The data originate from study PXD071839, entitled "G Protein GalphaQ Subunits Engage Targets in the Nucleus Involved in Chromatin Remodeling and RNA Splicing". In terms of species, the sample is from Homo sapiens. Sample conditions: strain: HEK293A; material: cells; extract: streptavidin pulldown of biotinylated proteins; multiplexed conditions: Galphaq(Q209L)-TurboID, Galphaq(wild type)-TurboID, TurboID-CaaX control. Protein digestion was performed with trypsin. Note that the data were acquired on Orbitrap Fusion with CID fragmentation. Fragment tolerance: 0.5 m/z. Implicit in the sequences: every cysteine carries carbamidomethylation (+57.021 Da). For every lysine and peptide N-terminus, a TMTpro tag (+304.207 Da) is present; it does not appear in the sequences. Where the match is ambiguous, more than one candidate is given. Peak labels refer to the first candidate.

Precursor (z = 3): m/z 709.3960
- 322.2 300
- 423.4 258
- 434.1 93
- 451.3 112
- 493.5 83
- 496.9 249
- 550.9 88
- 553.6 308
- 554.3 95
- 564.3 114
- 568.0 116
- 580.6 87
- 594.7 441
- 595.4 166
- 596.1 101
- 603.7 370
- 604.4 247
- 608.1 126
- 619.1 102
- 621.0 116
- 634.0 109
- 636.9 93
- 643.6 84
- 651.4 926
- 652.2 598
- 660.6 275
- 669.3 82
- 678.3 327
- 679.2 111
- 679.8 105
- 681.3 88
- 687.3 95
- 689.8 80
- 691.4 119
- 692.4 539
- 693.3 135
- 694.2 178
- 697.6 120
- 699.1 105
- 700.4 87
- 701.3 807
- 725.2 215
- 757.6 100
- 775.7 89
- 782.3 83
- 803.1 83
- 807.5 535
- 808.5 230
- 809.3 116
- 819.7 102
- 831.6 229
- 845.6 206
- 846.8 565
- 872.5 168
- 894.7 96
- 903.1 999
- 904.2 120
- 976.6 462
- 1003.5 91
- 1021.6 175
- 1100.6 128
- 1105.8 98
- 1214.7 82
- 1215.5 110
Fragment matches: y2 +FR at 322.2; y4 +EI at 564.3; y5 +N at 678.3; y6 +E at 807.5; y8 +TL at 1021.6; y9 2+ +L at 568.0; b5 at 845.6; b7 +FL at 1105.8; b7 2+ at 553.6; b10 2+ +TLE at 725.2; b11 2+ +N at 782.3; b12 2+ +E at 846.8; b13 2+ +I at 903.1; b14 2+ +F at 976.6; b9-H2O 2+ at 651.4; b8 2+ or b3 at 603.7; b9 2+ or y5-H2O at 660.6; y5 13C at 679.2; y6 13C at 808.5
Ranking:
1. NIAIEFLTLENEIFR: almost certain
Calculated mass: 2125.1744 Da; Explained intensity: 47%; From protein: Structural maintenance of chromosomes protein 4 (SMC4, Q9NTJ3); Organism: Homo sapiens; Measured neutral mass: 2125.166 Da; Order not shown by the fragments: N1-E5, T8-L9